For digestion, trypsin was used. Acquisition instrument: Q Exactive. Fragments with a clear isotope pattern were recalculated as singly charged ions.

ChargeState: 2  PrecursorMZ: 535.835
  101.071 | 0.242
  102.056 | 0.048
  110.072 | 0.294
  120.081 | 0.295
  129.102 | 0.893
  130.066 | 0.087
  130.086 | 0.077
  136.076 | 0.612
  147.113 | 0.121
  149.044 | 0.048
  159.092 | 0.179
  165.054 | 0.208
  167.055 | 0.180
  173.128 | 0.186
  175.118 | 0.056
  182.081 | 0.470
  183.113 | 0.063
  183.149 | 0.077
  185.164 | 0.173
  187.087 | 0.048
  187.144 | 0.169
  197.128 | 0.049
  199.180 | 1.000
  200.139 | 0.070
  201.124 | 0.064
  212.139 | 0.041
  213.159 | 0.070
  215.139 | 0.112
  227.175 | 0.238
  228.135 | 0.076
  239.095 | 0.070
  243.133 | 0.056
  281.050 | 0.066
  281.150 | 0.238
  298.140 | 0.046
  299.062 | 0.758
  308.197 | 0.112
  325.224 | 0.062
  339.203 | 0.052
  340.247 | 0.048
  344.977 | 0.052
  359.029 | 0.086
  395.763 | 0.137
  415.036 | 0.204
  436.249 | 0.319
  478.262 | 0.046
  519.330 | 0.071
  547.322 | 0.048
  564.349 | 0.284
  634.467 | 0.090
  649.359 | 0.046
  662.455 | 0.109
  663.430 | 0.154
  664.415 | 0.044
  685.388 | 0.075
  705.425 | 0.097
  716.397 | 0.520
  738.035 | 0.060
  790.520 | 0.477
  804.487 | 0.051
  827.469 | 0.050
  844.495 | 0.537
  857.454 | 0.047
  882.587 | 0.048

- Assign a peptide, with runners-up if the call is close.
  LIKPPIQVY
Confidence: almost certain

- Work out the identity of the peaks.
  {"y(1)": 182.081, "y(2)": 281.150, "y(6)": 716.397, "y(7)": 844.495, "b(2)": 227.175, "b(6)": 662.455, "b(7)": 790.520, "b(7)(2+)": 395.763, "y(7)-17": 827.469, "a(2)": 199.180, "a(6)": 634.467, "internal PPI": 308.197, "internal PIQ": 339.203, "imm(Q)": 101.071, "imm(Y)": 136.076}

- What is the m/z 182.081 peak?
  m/z 182.081 corresponds to y(1), i.e. the last residue (Y), charge 1+.